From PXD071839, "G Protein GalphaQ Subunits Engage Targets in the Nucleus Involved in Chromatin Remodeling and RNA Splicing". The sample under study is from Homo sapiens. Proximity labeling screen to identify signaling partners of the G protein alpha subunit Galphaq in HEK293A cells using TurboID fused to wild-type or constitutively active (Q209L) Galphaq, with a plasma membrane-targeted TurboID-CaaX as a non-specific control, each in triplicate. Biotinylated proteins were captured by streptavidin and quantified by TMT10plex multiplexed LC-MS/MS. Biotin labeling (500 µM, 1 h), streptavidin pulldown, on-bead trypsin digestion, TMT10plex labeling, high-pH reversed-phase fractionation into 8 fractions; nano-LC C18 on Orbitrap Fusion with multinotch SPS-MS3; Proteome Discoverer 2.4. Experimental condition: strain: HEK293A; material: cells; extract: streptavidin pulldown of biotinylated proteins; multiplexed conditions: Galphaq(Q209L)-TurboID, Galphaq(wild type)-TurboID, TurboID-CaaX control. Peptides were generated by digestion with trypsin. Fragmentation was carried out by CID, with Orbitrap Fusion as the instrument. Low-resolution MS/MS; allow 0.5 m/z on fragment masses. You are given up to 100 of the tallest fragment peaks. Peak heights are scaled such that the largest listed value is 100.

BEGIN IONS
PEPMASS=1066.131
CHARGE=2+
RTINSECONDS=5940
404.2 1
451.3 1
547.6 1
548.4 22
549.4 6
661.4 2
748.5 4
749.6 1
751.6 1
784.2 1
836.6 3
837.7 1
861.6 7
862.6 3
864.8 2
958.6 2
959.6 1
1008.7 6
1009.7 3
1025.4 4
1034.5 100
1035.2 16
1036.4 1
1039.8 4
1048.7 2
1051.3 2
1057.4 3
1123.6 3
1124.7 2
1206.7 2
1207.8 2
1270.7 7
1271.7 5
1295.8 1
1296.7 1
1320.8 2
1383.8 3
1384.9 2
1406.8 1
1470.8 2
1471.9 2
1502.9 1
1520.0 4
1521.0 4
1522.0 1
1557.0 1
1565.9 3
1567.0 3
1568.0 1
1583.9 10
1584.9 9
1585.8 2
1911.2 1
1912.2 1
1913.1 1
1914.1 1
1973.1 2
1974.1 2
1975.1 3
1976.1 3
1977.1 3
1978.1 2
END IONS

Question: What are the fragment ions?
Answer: y1 = 451.3, y2 = 548.4, y3 = 661.4, y4 = 748.5, y5 = 861.6, y7 = 1123.6, y10^2 = 864.8, b2 = 836.6, b4 = 1008.7, b6 = 1270.7, b7 = 1383.8, b8 = 1470.8, b9 = 1583.9, y6-18 = 958.6, b9-18 = 1565.9, b9-17 = 1567.0, y2 M+1 = 549.4, y4 M+1 = 749.6, b2 M+1 = 837.7, y5 M+1 = 862.6, b4 M+1 = 1009.7, y7 M+1 = 1124.7, b6 M+1 = 1271.7, b7 M+1 = 1384.9, b8 M+1 = 1471.9, b9-17 M+1 = 1568.0, b9 M+1 = 1584.9

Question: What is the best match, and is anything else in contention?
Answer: [+304.2071]-VK[+304.2071]GDM[+15.9949]DISLPK[+304.2071]
Posterior probability: 99%